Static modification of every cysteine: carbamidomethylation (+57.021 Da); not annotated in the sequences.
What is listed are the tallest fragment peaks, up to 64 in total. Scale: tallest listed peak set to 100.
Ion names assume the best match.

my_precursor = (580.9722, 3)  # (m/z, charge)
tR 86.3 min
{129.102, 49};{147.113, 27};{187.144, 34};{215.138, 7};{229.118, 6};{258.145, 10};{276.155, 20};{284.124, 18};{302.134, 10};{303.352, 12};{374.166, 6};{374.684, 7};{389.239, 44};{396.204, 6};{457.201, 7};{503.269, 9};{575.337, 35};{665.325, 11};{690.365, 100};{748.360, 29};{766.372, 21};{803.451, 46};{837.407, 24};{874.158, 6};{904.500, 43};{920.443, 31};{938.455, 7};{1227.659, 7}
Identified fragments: [(147.113, "y1"), (276.155, "y2"), (389.239, "y3"), (575.337, "y5"), (690.365, "y6"), (803.451, "y7"), (904.500, "y8"), (665.325, "b7"), (766.372, "b8"), (837.407, "b9"), (938.455, "b10"), (129.102, "y1-H2O"), (258.145, "y2-H2O"), (748.360, "b8-H2O"), (374.684, "b8-H2O 2+"), (920.443, "b10-H2O"), (187.144, "internal TL-CO"), (215.138, "internal TL"), (229.118, "internal LD"), (284.124, "internal DSV-H2O"), (302.134, "internal DSV")]
Shortlist:
1. KYTASGGTATLDSVIEK (0.99)
Modifications: none | Chemical formula: C75H125N19O28 | Theoretical neutral mass: 1739.8941 Da | Precursor mass error: +0.4 ppm | Matched intensity: 92% | Cleavages seen: 9 of 16 | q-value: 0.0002 | Neutral mass: 1739.895 Da | Residues whose order the peaks leave open: K1-G7, S13-V14

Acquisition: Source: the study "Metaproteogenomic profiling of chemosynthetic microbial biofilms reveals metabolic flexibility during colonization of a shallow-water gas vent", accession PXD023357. Sample conditions: organism: microbial mat metagenome (Epsilon- and Gammaproteobacteria); material: filamentous microbial biofilm; setting: shallow-water marine gas vent, about 3 m depth; extract: total protein, Laemmli buffer and urea, in-gel trypsin digest; method: label-free nanoLC-MS/MS, C18, Q Exactive HF, data-dependent acquisition. Digestion of the proteins employed trypsin.